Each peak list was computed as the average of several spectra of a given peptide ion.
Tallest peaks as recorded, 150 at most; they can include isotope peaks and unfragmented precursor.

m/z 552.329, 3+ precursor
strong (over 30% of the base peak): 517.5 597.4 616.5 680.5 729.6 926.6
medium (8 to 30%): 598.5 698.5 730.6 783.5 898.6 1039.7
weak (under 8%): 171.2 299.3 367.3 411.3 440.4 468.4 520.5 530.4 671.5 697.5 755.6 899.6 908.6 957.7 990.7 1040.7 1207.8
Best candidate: IRPTETEVLVSILGK
Certainty: very strong
Formula: C74H131N19O23
Calculated monoisotopic mass: 1653.9665 Da
Share of listed intensity explained: 89%
Backbone bonds with an ion: 7 of 14
Annotated peaks: 616.5 is y(6), 926.6 is b(8), 729.6 is y(7), 517.5 is y(5), 597.4 is b(5), 680.5 is b(6)-H2O, 698.5 is b(6), 1039.7 is b(9), 898.6 is a(8), 730.6 is y(7)+i, 468.4 is b(4), 908.6 is b(8)-H2O, 957.7 is y(9), 367.3 is b(3), 520.5 is b(9)^2, 440.4 is a(4), 1207.8 is b(11)-H2O

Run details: Sampled organism(s): Zea mays. The data were collected using HCD fragmentation. Low-resolution MS/MS; allow 0.5 m/z on fragment masses.